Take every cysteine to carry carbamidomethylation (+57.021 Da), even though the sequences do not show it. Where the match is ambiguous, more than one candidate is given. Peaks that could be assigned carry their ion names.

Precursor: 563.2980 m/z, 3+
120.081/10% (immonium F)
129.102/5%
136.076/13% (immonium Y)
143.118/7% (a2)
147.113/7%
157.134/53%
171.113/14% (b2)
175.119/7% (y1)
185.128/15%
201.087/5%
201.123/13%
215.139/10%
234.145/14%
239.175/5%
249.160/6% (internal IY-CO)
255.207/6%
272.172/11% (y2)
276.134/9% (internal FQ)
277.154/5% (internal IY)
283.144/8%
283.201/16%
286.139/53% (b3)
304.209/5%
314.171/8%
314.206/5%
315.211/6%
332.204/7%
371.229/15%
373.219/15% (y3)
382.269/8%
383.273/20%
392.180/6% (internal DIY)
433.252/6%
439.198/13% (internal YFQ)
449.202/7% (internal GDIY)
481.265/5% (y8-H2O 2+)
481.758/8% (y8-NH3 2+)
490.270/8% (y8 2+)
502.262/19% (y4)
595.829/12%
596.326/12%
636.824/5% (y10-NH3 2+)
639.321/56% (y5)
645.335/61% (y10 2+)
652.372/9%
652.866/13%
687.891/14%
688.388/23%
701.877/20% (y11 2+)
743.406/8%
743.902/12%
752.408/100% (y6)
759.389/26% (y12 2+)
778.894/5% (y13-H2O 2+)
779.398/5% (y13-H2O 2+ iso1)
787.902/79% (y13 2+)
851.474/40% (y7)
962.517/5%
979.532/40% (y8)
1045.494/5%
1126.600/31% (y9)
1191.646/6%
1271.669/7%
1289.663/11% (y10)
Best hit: IGDIYFQVLHETPR
How sure: firm, 99%
Molecular formula: C78H118N20O22
Precursor error: -0.5 ppm
Cleavages seen: 13 of 13
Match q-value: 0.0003
Protein match: Inhibitory regulator protein IRA2 (IRA2, P19158)
Species: Saccharomyces cerevisiae
Neutral mass: 1686.872 Da
Stretches of unproven order: none

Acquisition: The sample derives from Saccharomyces cerevisiae. Conditions of this sample: material: recombinant full-length Sgo1 with condensin holo-complex; treatment: BS3 crosslinking; extract: gel band, GluC then trypsin digest. The enzyme used for digestion was trypsin. The mass spectrometer was Orbitrap Fusion Lumos.